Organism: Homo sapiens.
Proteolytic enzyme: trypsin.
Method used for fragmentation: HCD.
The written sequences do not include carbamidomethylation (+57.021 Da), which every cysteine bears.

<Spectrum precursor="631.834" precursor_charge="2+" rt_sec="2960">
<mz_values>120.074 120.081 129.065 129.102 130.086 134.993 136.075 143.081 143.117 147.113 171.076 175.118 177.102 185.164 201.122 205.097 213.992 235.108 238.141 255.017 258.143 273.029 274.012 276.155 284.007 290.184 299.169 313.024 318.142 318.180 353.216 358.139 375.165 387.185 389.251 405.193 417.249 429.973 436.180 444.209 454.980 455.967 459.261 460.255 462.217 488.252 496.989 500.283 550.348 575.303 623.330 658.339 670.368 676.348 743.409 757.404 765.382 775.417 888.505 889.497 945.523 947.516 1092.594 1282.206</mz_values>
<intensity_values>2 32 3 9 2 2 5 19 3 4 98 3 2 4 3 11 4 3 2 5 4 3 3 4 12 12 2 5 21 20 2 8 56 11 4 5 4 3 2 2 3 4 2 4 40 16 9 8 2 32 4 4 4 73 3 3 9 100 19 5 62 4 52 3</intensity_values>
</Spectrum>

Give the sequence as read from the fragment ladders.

Neutral mass 1261.653 Da (precursor m/z 631.834, 2+).

y series | from C-terminus | start H2O + H+ (19.018):
y1 147.113: +128.095 = K
y2 276.155: +129.042 = E
y3 405.193: +129.038 = E
y4 462.217: +57.024 = G
y5 575.303: +113.086 = L/I
y6 676.348: +101.045 = T
y7 775.417: +99.069 = V
y8 888.505: +113.088 = L/I
y9 945.523: +57.018 = G
y10 1092.594: +147.071 = F
From the last y ion to the whole peptide (MH+): 170.07 = Q with the terminal +42.01

b series, read from the N-terminus, beginning at a proton (1.007):
b1 171.076: +170.069 = Q with the terminal +42.01
b2 318.142: +147.066 = F
b3 375.165: +57.023 = G
b4 488.252: +113.087 = L/I

The match is [+42.0106]-QFGIVTIGEEK (calculated mass 1261.655 Da). The steps do not tell L from I, so the letters chosen there are not shown by the ladders.

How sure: 99%
Explained peaks:
120.08 → F immonium
129.10 → y1-H2O
130.09 → y1-NH3
143.08 → a1
147.11 → y1
171.08 → b1
177.10 → int(FG-CO)
201.12 → int(VT)
205.10 → int(FG)
258.14 → y2-H2O
276.16 → y2
318.14 → b2
318.18 → int(FGI)
358.14 → b3-NH3
375.17 → b3
387.19 → y3-H2O
405.19 → y3
417.25 → int(FGIV)
444.21 → y4-H2O
460.26 → a4
462.22 → y4
488.25 → b4
575.30 → y5
658.34 → y6-H2O
676.35 → y6
757.40 → y7-H2O
775.42 → y7
888.51 → y8
945.52 → y9
1092.59 → y10